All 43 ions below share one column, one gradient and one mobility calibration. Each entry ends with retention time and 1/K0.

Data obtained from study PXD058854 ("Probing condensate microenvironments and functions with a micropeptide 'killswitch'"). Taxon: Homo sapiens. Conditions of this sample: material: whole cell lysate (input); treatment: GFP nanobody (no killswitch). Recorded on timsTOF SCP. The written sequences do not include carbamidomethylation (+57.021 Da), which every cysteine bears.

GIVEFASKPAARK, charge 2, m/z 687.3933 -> 1/K0 0.982, RT 19.8 min
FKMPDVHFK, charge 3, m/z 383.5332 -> 1/K0 0.714, RT 32.1 min
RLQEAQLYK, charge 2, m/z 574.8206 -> 1/K0 0.898, RT 17.2 min
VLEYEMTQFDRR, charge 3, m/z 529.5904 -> 1/K0 0.780, RT 31.8 min
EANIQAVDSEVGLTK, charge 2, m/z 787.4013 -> 1/K0 1.038, RT 32.3 min
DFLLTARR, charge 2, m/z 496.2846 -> 1/K0 0.858, RT 28.4 min
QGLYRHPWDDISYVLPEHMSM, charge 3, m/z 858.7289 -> 1/K0 0.965, RT 50.1 min
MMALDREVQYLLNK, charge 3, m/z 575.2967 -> 1/K0 0.824, RT 47.6 min
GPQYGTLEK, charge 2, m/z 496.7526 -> 1/K0 0.834, RT 16.5 min
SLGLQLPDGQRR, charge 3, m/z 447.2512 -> 1/K0 0.740, RT 30.1 min
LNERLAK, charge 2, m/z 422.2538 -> 1/K0 0.791, RT 11.8 min
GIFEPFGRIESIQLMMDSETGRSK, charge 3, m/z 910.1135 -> 1/K0 1.151, RT 53.0 min
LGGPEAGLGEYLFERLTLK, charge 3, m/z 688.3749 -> 1/K0 0.907, RT 57.0 min
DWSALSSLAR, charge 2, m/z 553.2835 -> 1/K0 0.866, RT 42.1 min
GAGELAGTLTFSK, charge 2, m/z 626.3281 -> 1/K0 0.929, RT 35.1 min
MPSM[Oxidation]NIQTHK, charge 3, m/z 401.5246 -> 1/K0 0.686, RT 20.6 min
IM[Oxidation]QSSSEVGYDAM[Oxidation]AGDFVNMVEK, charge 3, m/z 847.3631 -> 1/K0 1.030, RT 51.3 min
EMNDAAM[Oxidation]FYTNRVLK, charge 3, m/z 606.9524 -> 1/K0 0.885, RT 37.7 min
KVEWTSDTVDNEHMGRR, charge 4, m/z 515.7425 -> 1/K0 0.788, RT 18.8 min
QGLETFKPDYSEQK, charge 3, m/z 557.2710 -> 1/K0 0.883, RT 25.3 min
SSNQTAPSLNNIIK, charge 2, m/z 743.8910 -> 1/K0 1.001, RT 34.4 min
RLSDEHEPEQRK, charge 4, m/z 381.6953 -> 1/K0 0.695, RT 10.7 min
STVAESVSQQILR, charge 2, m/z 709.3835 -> 1/K0 1.000, RT 36.1 min
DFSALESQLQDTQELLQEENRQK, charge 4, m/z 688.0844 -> 1/K0 0.904, RT 51.6 min
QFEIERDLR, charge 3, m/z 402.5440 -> 1/K0 0.739, RT 27.6 min
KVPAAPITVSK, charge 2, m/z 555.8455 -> 1/K0 0.887, RT 20.6 min
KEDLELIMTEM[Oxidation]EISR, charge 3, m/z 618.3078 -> 1/K0 0.831, RT 47.4 min
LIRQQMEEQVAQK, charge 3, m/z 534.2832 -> 1/K0 0.792, RT 17.8 min
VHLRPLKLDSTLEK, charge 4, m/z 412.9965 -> 1/K0 0.734, RT 27.4 min
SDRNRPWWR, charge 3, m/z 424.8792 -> 1/K0 0.742, RT 19.5 min
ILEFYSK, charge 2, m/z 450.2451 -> 1/K0 0.788, RT 30.5 min
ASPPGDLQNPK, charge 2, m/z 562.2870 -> 1/K0 0.869, RT 15.3 min
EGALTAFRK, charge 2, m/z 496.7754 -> 1/K0 0.822, RT 19.3 min
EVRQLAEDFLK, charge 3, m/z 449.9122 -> 1/K0 0.780, RT 36.4 min
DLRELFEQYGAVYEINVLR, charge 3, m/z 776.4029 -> 1/K0 1.026, RT 61.7 min
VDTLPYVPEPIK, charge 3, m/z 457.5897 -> 1/K0 0.728, RT 15.4 min
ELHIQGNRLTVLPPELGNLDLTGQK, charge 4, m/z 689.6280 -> 1/K0 0.949, RT 48.7 min
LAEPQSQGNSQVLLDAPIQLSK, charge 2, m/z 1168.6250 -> 1/K0 1.284, RT 43.9 min
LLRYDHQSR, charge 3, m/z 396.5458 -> 1/K0 0.740, RT 12.0 min
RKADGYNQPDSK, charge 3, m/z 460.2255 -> 1/K0 0.763, RT 10.5 min
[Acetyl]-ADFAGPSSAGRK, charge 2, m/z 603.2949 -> 1/K0 0.920, RT 19.6 min
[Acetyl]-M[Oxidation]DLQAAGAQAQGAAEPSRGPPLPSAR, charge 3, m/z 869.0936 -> 1/K0 1.131, RT 38.2 min
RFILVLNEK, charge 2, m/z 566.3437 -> 1/K0 0.904, RT 34.8 min